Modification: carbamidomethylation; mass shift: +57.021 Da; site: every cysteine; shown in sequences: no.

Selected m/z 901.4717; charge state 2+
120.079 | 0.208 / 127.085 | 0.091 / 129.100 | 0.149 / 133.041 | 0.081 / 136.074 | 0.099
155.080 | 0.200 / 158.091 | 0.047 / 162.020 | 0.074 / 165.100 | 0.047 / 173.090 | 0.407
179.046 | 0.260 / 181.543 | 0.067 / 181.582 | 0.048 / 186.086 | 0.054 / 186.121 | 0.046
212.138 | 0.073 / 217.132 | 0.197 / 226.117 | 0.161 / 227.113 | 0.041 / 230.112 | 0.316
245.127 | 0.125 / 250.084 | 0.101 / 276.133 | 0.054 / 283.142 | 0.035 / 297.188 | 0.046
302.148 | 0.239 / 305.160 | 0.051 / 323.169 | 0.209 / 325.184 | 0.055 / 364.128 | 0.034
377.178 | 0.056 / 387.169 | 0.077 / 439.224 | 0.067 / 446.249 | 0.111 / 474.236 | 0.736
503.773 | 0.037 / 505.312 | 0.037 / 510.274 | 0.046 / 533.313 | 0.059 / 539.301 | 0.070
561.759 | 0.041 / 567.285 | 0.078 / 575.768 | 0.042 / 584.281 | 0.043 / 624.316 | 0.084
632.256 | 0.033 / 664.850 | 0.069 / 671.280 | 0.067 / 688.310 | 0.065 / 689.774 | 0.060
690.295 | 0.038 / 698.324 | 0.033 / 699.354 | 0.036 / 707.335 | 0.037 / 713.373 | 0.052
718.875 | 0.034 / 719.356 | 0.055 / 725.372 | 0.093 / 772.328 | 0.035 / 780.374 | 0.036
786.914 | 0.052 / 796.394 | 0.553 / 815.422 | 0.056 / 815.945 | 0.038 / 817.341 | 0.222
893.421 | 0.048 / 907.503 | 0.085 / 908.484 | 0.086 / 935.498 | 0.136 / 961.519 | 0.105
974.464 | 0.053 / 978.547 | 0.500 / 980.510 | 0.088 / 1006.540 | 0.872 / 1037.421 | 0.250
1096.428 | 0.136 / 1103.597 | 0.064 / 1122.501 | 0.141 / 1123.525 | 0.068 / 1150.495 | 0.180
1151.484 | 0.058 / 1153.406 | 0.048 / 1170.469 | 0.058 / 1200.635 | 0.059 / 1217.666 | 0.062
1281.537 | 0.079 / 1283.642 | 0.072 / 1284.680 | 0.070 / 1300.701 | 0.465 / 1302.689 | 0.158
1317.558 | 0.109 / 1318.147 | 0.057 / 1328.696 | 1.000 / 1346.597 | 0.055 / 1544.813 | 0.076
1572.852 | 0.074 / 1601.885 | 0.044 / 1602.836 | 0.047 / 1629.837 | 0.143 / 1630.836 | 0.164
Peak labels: [(173.09, "y2 +PG"), (230.11, "y3 +G"), (377.18, "y4 +F"), (474.24, "y5 +P"), (796.39, "y8 +PPQ"), (980.51, "y10 +LA"), (725.37, "b7"), (935.50, "b9 +PL"), (1006.54, "b10 +A"), (503.77, "b10^2"), (1103.60, "b11 +P"), (1200.64, "b12 +P"), (1328.70, "b13 +Q"), (664.85, "b13^2"), (713.37, "b14^2 +P"), (786.91, "b15^2 +F"), (1629.84, "b16 +G"), (815.42, "b16^2"), (155.08, "y2-H2O"), (907.50, "a9"), (978.55, "a10"), (1300.70, "a13"), (217.13, "internal-PF-CO"), (226.12, "internal-PQ"), (245.13, "internal-PF"), (302.15, "internal-PFG"), (323.17, "internal-PPQ"), (567.29, "internal-PPQPF"), (120.08, "imm(F)"), (136.07, "imm(Y)"), (1630.84, "b16 M+1")]
Sequence: RGPYPPGPLAPPQPFGPG
Confidence: high
Other possibilities: RGPPYPGPLAPPQPFGPG (very low)
The order of two neighbouring residues is in doubt.
PTMs: none | Formula: C86H124N22O21 | Monoisotopic mass: 1800.9311 Da | Mass error: -1.3 ppm | Matched intensity: 60% | Species: Homo sapiens | Precursor neutral mass: 1800.929 Da

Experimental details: Source organism: Homo sapiens. The sample: material: tear fluid; extract: endogenous peptides (10 kDa filtrate). These peptides were analyzed without prior protease digestion. Setup: Orbitrap Eclipse, HCD.